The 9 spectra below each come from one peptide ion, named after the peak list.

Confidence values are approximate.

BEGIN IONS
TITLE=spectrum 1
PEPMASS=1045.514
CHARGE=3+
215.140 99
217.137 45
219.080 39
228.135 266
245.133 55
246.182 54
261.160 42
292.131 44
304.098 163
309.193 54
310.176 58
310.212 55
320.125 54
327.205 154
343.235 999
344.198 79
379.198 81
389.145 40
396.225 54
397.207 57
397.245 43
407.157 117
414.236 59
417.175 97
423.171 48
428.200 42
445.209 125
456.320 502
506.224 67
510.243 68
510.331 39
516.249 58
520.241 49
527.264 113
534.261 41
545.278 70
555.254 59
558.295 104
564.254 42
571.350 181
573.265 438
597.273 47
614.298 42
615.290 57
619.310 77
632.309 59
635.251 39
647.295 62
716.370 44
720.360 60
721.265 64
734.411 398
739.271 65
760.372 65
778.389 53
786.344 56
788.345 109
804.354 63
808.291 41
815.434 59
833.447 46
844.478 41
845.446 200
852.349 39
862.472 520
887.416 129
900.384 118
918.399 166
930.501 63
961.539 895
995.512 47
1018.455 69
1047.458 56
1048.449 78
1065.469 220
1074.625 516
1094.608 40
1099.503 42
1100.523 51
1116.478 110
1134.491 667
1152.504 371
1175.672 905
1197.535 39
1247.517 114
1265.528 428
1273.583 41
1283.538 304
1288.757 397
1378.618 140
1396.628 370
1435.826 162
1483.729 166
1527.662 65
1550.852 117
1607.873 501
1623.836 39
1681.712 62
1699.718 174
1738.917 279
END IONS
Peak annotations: y2 = 246.18, y3 = 343.24, y4 = 456.32, y5 = 571.35, y6 = 734.41, y7 = 862.47, y8 = 961.54, y9 = 1074.63, y10 = 1175.67, y11 = 1288.76, y12 = 1435.83, y13 = 1550.85, y14 = 1607.87, y15 = 1738.92, b2 = 228.14, b3 = 327.21, b4 = 414.24, b5 = 545.28, b6 = 632.31, b8 = 804.35, b10 = 918.40, b11 = 1065.47, b12 = 1152.50, b13 = 1283.54, b14 = 1396.63, b15 = 1527.66, b17 = 1699.72, y7-NH3 = 845.45, b3-H2O = 309.19, b3-NH3 = 310.18, b4-H2O = 396.23, b4-NH3 = 397.21, b5-H2O = 527.26, b6-H2O = 614.30, b8-H2O = 786.34, b10-H2O = 900.38, b11-H2O = 1047.46, b11-NH3 = 1048.45, b12-H2O = 1134.49, b13-H2O = 1265.53, b14-H2O = 1378.62, b17-H2O = 1681.71, internal-LT = 215.14, internal-ML-CO = 217.14, internal-SM = 219.08, internal-ML = 245.13, internal-FL = 261.16, internal-QY = 292.13, internal-MGD = 304.10, internal-LPV = 310.21, internal-GDF = 320.13, internal-QYD = 407.16, internal-GFSM = 423.17, internal-VQYD = 506.22, internal-QYDL = 520.24
Plausible peptides:
1. QVVSMSGDGGFSMLMGDFLTLVQYDLPVK (prob. 0.99)
Modified residues: none; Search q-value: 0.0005

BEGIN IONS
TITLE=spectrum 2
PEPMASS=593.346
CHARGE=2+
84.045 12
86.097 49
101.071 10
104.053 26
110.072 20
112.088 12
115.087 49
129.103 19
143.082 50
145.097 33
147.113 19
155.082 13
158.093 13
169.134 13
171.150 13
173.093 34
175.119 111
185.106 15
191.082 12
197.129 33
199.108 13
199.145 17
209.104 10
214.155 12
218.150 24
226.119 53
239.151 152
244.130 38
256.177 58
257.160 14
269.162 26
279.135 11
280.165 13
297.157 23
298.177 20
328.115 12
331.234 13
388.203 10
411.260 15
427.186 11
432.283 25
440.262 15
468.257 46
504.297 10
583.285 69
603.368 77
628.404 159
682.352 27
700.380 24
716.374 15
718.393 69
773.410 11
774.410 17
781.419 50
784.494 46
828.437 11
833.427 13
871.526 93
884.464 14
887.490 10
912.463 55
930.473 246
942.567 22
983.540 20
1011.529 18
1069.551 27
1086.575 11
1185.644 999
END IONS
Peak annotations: y1 = 147.11, y2 = 218.15, y3 = 331.23, y4 = 432.28, y6 = 628.40, y8 = 784.49, y9 = 871.53, y10 = 942.57, b2 = 143.08, b3 = 244.13, y1-H2O = 129.10, b3-H2O = 226.12, b4-H2O = 297.16, a2 = 115.09, internal-PVT-H2O = 280.17, internal-PVT = 298.18, internal-PVTI = 411.26, imm. L/I = 86.10
Plausible peptides:
1. AATASGVPVTIAK (prob. 0.99)
Modified residues: none; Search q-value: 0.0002

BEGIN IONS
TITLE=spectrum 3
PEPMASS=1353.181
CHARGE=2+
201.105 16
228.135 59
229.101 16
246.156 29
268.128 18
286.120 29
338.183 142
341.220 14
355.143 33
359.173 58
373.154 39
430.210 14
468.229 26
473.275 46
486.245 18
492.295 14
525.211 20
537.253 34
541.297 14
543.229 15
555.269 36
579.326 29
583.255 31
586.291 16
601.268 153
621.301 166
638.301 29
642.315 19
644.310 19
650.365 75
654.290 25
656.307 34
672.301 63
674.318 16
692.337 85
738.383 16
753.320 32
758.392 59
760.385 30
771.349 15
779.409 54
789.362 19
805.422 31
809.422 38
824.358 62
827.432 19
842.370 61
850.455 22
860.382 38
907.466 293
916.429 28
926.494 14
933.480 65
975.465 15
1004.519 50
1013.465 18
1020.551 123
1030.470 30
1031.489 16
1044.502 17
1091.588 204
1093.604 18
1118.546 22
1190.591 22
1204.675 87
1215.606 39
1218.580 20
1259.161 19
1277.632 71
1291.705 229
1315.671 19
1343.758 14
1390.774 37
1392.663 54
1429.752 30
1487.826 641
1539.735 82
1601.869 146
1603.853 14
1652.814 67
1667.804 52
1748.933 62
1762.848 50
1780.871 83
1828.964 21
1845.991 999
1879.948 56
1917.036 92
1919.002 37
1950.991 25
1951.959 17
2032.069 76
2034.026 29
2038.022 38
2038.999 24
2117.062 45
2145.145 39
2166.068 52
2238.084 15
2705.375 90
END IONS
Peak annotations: y2 = 246.16, y4 = 492.30, y5 = 579.33, y6 = 650.37, y7 = 779.41, y9 = 907.47, y10 = 1020.55, y11 = 1091.59, y12 = 1204.68, y13 = 1291.71, y14 = 1390.77, y15 = 1487.83, y16 = 1601.87, y17 = 1748.93, y18 = 1845.99, y19 = 1917.04, y20 = 2032.07, y21 = 2145.15, b7 = 674.32, b9 = 860.38, y18-NH3 = 1828.96, b3-H2O = 268.13, b6-H2O = 543.23, b7-H2O = 656.31, b9-H2O = 842.37, b17-H2O = 1667.80, b21-NH3 = 2039.00, prec = 2705.38, internal-PM-CO = 201.11, internal-PM = 229.10, internal-PFN = 359.17, internal-PMGS = 373.15, internal-APFN = 430.21, internal-PMGSLD = 601.27
Plausible peptides:
1. STPMGSLDAPFNPVSLAIGAEASFVAR (prob. 0.99)
Modified residues: none; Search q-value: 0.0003

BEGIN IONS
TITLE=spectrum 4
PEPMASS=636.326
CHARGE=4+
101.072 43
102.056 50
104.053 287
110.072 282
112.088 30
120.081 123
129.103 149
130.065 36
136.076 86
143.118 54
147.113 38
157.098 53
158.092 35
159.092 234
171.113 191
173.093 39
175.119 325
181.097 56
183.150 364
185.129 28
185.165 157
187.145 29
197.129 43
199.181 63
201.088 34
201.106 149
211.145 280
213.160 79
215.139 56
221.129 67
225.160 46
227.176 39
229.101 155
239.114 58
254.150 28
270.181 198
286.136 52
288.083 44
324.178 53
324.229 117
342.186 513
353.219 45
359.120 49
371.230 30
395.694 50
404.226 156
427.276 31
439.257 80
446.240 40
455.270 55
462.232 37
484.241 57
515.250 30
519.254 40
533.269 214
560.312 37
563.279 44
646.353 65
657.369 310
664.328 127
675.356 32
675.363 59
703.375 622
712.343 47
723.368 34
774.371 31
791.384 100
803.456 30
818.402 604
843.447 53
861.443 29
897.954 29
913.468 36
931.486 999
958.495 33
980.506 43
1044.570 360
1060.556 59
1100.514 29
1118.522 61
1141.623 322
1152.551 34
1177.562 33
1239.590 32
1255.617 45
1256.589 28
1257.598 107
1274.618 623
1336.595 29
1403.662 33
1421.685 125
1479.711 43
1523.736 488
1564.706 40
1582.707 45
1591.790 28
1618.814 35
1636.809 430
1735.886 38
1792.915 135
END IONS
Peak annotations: y1 = 175.12, y5 = 560.31, y6 = 657.37, y7 = 843.45, y8 = 980.51, y10 = 1152.55, y22^3 = 791.38, b2 = 171.11, b3 = 270.18, y1-NH3 = 158.09, a2 = 143.12, imm. Q = 101.07, imm. E = 102.06, imm. H = 110.07, imm. R-NH3 = 112.09, imm. W = 159.09
Plausible peptides:
1. LGVGSGEALNEHILGDHWPQASVR (prob. 0.90)
Modified residues: none; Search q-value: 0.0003

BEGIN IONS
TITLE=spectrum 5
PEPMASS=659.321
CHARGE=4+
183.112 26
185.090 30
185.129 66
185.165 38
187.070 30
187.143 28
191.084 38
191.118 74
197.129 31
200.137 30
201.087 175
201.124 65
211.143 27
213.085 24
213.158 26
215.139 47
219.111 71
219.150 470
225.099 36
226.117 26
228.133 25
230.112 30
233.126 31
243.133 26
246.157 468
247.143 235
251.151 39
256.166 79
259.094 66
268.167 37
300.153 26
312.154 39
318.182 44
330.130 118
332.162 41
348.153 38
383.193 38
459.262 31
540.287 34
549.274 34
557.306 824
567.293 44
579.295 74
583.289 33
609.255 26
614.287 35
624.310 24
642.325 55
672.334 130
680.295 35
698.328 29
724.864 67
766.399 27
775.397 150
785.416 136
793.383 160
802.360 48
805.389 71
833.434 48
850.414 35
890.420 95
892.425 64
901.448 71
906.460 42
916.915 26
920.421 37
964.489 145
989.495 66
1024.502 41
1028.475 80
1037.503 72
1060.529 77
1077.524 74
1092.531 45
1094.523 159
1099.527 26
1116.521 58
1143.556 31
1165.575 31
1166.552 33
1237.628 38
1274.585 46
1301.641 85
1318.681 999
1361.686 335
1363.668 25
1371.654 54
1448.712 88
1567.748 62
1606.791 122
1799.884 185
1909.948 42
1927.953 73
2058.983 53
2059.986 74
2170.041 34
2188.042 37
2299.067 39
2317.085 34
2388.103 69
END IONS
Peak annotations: y2 = 246.16, y5 = 557.31, y6 = 672.33, y7 = 785.42, y9 = 1037.50, y10 = 1094.52, y11 = 1165.58, y11^2 = 583.29, y13 = 1361.69, y14 = 1448.71, y14^2 = 724.86, y15^2 = 793.38, y17 = 1799.88, y18^3 = 624.31, y19 = 1927.95, y19^2 = 964.49, y20 = 2058.98, y21 = 2188.04, y22 = 2317.09, y23 = 2388.10, b2 = 247.14, b3 = 318.18, y5-NH3 = 540.29, y15-H2O = 1567.75, y19-H2O = 1909.95, y21-H2O = 2170.04, y22-H2O = 2299.07, b20-H2O = 2059.99, a2 = 219.15, internal-DA = 187.07, internal-TL-CO = 187.14, internal-FA-CO = 191.12, internal-PV = 197.13, internal-AE = 201.09, internal-DP = 213.09, internal-TL = 215.14, internal-FA = 219.11, internal-HS = 225.10, internal-VAG = 228.13, internal-GAT = 230.11, internal-LH = 251.15, internal-EE = 259.09, internal-PVA = 268.17, internal-DPV = 312.15, internal-AEE = 330.13, internal-FAE = 348.15, internal-PVDA = 383.19
Plausible peptides:
1. VFAEEMGATLHSPVAGHDIDPVDAR (prob. 0.99)
Modified residues: none; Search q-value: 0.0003

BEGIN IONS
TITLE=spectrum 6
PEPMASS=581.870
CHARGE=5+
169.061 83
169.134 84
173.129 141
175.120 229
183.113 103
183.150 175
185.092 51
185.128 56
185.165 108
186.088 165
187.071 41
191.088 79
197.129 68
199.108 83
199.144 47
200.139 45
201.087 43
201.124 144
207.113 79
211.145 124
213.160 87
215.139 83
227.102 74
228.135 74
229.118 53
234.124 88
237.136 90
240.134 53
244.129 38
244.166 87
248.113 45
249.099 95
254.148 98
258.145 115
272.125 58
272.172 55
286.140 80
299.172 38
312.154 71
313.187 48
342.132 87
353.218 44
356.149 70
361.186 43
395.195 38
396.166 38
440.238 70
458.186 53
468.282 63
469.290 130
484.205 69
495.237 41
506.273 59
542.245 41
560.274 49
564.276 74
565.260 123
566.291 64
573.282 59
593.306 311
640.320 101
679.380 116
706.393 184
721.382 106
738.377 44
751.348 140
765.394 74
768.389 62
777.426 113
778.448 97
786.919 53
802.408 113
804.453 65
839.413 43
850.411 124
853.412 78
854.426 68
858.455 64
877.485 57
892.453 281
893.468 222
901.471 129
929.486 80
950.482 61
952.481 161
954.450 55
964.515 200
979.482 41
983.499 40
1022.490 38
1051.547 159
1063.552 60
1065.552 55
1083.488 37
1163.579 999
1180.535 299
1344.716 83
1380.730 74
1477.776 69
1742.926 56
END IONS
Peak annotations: y1 = 175.12, y3 = 440.24, y5 = 640.32, y6 = 768.39, y7 = 839.41, y8 = 954.45, y9 = 1083.49, y9^2 = 542.25, y10 = 1180.54, b2 = 237.14, b8 = 983.50, y5-NH3^2 = 312.15, y6-NH3 = 751.35, b4-NH3 = 495.24
Plausible peptides:
1. VHQFDKVEMFSYVDPEDAQAEHQR (prob. 0.90)
Modified residues: none; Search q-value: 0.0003

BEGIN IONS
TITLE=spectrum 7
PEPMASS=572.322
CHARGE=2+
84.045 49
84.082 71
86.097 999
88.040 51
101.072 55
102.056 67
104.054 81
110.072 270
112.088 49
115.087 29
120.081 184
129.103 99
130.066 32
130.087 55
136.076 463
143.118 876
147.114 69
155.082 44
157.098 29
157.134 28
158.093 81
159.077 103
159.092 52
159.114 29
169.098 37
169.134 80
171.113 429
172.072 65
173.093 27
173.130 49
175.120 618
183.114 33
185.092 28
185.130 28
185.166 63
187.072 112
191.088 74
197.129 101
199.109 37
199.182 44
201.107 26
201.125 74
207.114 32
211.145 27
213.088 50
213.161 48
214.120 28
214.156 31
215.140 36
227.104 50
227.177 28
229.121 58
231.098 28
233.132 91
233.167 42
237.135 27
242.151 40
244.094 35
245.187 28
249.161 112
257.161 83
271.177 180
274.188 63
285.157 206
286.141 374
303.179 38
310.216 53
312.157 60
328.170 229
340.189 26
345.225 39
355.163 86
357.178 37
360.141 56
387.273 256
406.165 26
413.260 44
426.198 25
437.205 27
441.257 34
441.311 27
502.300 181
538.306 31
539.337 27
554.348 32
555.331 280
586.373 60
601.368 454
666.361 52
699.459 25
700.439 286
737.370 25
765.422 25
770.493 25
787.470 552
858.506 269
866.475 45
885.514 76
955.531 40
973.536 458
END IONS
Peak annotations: y1 = 175.12, y2 = 274.19, y3 = 387.27, y4 = 502.30, y5 = 601.37, y6 = 700.44, y7 = 787.47, y8 = 858.51, y9 = 973.54, b2 = 171.11, b3 = 286.14, b4 = 357.18, y1-NH3 = 158.09, y2-NH3 = 257.16, y9-H2O = 955.53, b5-H2O = 426.20, a2 = 143.12, internal-AS = 159.08, internal-LV-CO = 185.17, internal-DA = 187.07, internal-LD-CO = 201.13, internal-LV = 213.16, internal-LD = 229.12, imm. L/I = 86.10, imm. D = 88.04, imm. R-NH3 = 112.09
Plausible peptides:
1. GLDASVVDLVR (prob. 0.99)
Modified residues: none; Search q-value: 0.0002

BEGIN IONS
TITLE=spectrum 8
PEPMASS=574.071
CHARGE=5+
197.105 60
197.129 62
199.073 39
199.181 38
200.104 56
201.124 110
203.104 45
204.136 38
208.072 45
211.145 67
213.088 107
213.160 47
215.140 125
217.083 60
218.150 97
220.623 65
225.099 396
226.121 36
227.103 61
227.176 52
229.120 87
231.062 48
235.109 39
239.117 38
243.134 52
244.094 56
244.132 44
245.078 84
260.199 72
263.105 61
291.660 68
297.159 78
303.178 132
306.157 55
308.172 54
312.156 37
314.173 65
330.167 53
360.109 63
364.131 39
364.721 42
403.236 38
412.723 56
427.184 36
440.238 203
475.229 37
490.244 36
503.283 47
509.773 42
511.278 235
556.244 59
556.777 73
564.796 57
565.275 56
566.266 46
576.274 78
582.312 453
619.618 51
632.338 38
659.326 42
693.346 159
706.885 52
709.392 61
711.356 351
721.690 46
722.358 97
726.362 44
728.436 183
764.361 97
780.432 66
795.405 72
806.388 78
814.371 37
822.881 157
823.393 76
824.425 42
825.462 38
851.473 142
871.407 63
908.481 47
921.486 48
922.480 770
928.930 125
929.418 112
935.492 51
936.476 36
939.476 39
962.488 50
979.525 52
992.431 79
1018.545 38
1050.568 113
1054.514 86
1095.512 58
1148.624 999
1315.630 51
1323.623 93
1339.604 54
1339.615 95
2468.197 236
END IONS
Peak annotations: y2 = 303.18, y3 = 440.24, y3^2 = 220.62, y4 = 511.28, y5 = 582.31, y5^2 = 291.66, y6 = 711.36, y7 = 824.43, y7^2 = 412.72, y8 = 939.48, y19^3 = 721.69, y22 = 2468.20, y22^3 = 823.39, b8 = 929.42, y5-NH3 = 565.28, y6-H2O = 693.35, y12-H2O = 1339.62, internal-PAH = 306.16, internal-LEA = 314.17, internal-PAHPQQ = 659.33
Plausible peptides:
1. WPDPAHPQQSHLDFGVDDLEAAHQR (prob. 0.90)
Modified residues: none; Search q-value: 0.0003

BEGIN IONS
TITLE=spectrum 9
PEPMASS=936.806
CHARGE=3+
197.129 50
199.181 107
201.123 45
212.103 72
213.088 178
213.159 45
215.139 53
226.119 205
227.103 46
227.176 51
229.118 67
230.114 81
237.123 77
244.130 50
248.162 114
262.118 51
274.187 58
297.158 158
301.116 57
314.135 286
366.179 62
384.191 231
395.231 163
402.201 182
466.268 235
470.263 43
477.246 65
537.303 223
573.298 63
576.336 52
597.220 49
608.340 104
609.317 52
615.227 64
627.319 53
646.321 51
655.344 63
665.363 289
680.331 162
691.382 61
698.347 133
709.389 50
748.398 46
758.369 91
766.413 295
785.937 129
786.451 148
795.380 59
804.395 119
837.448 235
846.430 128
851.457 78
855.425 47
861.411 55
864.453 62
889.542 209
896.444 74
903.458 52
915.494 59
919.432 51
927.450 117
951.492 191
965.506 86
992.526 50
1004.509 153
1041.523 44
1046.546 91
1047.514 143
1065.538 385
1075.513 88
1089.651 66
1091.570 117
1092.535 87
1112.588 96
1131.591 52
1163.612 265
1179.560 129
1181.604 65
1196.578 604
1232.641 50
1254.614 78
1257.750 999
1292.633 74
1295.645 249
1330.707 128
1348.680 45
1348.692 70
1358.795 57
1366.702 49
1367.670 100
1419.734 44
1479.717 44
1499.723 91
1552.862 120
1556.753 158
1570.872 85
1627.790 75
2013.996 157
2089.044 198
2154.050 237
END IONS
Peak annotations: y2 = 248.16, y3 = 395.23, y4 = 466.27, y5 = 537.30, y6 = 608.34, y7 = 665.36, y8 = 766.41, y9 = 837.45, y10 = 951.49, y11 = 1065.54, y12 = 1196.58, y13 = 1295.65, y15 = 1499.72, y16 = 1556.75, y17 = 1627.79, y21 = 2014.00, y23^2 = 1091.57, y26^2 = 1254.61, b3 = 244.13, b5 = 402.20, b7 = 627.32, b8 = 698.35, b10 = 896.44, b13 = 1181.60, b16 = 1366.70, y8-H2O = 748.40, y11-H2O = 1047.51, y12-NH3 = 1179.56, b3-H2O = 226.12, b5-H2O = 384.19, b8-H2O = 680.33, b13-H2O = 1163.61, b15-NH3 = 1292.63, b16-H2O = 1348.68, internal-TI-H2O = 197.13, internal-TAG-H2O = 212.10, internal-TI = 215.14, internal-TAG = 230.11, internal-GGF = 262.12, internal-PQA = 297.16
Plausible peptides:
1. ATAGTPQAPTITAAGGFVMNNATGAAAFTK (prob. 0.99)
Modified residues: none; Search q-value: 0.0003

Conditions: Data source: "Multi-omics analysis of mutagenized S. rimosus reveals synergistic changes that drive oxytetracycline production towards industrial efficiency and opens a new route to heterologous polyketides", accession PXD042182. The sample was sourced from Streptomyces rimosus subsp. rimosus. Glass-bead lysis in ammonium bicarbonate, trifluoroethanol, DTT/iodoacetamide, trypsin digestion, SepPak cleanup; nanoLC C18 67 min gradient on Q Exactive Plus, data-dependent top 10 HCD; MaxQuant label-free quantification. The digest was prepared with trypsin. Fragment peaks have been charge-reduced to 1+ wherever their charge could be determined.